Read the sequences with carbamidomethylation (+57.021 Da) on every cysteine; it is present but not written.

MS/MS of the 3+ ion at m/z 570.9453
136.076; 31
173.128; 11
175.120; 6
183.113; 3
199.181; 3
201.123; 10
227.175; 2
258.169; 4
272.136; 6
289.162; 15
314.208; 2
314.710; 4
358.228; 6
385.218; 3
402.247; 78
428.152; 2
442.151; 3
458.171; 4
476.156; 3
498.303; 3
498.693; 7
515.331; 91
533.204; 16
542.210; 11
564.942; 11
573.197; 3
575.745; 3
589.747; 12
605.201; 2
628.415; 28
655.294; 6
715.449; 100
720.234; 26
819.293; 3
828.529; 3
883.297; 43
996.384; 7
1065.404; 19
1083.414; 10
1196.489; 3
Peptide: M[Oxidation]PCAEDYLSLILNR
Probability correct: 98%
Other possibilities: none
Modified residues: oxidation on M1 | Calculated mass: 1709.8117 Da | Precursor mass error: +1.4 ppm | Intensity explained: 90% | Measured neutral mass: 1709.814 Da | Stretches of unproven order: M1-A4
Explained peaks:
175.120	y1
289.162	y2
402.247	y3
515.331	y4
258.169	y4++
628.415	y5
314.710	y5++
715.449	y6
358.228	y6++
828.529	y7
476.156	b4
605.201	b5
720.234	b6
883.297	b7
996.384	b8
1083.414	b9
1196.489	b10
272.136	y2-NH3
385.218	y3-NH3
498.303	y4-NH3
1065.404	b9-H2O
564.942	p-H2O+++
173.128	internal LS-CO
183.113	internal LS-H2O
199.181	internal LI-CO
201.123	internal LS
227.175	internal LI
314.208	internal LSL
458.171	internal PCAE
573.197	internal PCAED
136.076	immonium Y

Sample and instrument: The proteins underwent trypsin digestion. Note that fragmentation was by HCD.